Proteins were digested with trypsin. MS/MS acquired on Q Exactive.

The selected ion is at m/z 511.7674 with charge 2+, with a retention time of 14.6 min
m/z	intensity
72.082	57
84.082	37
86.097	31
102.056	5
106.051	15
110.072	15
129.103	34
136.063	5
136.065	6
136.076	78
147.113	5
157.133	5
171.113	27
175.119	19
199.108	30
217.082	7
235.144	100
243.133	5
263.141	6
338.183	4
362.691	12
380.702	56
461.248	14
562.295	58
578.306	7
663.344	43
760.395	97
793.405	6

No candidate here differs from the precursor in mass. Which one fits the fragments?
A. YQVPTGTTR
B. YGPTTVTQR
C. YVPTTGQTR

Answer: C
Matched b and y ion counts: 1 for A, 1 for B and 7 for C.

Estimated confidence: almost certain, 99%
Identified fragments:
235.144	a2
760.395	y7
136.076	Imm-Y
562.295	b5
72.082	Imm-V
380.702	y7^2
663.344	y6
199.108	internal PT
171.113	internal PT-CO
175.119	y1
461.248	b4
263.141	b2